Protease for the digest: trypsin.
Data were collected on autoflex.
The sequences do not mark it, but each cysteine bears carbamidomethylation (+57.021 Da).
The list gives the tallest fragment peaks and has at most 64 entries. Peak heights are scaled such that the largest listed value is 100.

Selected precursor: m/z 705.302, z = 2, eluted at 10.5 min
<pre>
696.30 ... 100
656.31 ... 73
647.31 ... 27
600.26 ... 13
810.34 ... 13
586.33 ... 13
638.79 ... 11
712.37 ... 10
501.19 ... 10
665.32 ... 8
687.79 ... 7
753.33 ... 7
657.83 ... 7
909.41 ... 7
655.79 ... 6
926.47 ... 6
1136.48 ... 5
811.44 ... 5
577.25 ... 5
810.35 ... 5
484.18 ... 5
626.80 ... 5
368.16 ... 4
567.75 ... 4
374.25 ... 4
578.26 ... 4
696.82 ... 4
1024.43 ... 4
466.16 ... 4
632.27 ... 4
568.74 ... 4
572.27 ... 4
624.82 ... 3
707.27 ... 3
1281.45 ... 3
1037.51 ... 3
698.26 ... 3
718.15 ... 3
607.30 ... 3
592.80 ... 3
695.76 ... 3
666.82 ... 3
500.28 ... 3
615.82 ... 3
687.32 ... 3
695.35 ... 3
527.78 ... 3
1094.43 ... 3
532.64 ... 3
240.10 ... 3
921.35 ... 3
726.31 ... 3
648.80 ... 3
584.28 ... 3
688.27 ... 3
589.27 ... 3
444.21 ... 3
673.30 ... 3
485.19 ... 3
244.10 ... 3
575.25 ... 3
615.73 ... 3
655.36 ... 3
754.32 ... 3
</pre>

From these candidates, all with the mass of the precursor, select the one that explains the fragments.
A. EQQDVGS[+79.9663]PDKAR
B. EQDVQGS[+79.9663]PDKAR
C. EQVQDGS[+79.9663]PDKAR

Best fit: A
b and y ion matches: 9 for A, 6 for B and 6 for C.

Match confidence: 0.99
What each peak is:
240.10 → b2-H2O
368.16 → b3-H2O
374.25 → y3
484.18 → b4-NH3
501.19 → b4
567.75 → y10-H2O++
586.33 → y5
600.26 → b5
632.27 → y11-NH3++
655.36 → y6-H3PO4
656.31 → prec-H3PO4++
696.30 → prec-H2O++
712.37 → y7-H3PO4
726.31 → b7-H3PO4
753.33 → y6
810.35 → y7
811.44 → y8-H3PO4
909.41 → y8
921.35 → b8
926.47 → y9-H3PO4
1024.43 → y9